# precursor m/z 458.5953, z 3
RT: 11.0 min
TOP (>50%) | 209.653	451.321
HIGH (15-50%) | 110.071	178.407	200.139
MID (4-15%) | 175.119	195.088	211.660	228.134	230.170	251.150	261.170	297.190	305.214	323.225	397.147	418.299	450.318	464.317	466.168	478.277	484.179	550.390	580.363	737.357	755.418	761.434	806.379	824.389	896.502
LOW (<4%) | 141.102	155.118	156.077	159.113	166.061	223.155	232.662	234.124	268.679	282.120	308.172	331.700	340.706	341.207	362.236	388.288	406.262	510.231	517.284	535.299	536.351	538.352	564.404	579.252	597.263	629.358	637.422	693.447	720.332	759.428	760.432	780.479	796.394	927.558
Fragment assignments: y1 (451.321); a2 (200.139); H immonium (110.071); cleaved tag (305.214); b8-H2O (806.379); b7 (737.357); internal HGSD (397.147); b8 (824.389); internal IH (251.150); b4 (478.277); b2 (228.134); y2 (550.390); internal HG (195.088); y6 (896.502); b7-NH3 (720.332); internal IH-CO (223.155); b5 (535.299); y7^2+ (517.284); y3 (637.422); a8 (796.394); internal HGS (282.120); internal IHG (308.172)
Possible peptides:
1) NIIHGSDSVK[+304.2071] (99%)
Mods: a TMTpro tag on K10
Chemical formula: C53[13C]7H101N15[15N]2O19
Calculated mass: 1372.7635 Da

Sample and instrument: The sample was prepared from Homo sapiens. Conditions of this sample: strain: HCT116; material: cell lysate; extract: soluble fraction after 48-58 °C heat gradient; multiplexed treatments: water control, O-acetyl-ADP-ribose, ADP-ribose, nicotinamide, NAD, AMP (1 mM each). The digestion used trypsin. Run on Orbitrap Fusion Lumos, fragmented with HCD.